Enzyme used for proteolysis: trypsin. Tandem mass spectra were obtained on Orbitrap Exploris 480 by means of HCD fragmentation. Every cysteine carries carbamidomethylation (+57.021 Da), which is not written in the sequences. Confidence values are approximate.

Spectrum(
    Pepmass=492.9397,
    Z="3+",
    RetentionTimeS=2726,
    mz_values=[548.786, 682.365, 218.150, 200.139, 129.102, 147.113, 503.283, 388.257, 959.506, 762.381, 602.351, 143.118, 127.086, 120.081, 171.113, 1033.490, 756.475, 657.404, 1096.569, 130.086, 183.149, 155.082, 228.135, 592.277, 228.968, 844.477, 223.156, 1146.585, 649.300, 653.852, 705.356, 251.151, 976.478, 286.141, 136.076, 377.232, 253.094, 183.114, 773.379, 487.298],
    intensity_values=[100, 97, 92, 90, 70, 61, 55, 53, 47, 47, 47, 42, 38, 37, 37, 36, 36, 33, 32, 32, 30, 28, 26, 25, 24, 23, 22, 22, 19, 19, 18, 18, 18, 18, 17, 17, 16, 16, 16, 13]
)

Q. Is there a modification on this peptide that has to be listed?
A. No.

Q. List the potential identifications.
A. LGPLHDEIVDGIAK [99%]

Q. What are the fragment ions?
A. 548.79 [y10++], 682.37 [y13++], 218.15 [y2+], 200.14 [y2-H2O+], 129.10 [y1-H2O+], 147.11 [y1+], 503.28 [y5+], 388.26 [y4+], 959.51 [y9+], 762.38 [b7+], 602.35 [y6+], 143.12 [a2+], 127.09 [internal GP-CO], 171.11 [b2+], 1096.57 [y10+], 130.09 [y1-NH3+], 155.08 [internal GP], 592.28 [internal PLHDE], 844.48 [y8+], 223.16 [internal LH-CO], 1146.59 [b11+], 653.85 [y12++], 705.36 [internal PLHDEI], 251.15 [internal LH], 286.14 [internal DGI], 253.09 [internal HD]

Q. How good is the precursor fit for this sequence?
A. m/z (calc) = 492.9401; error = -0.8 ppm.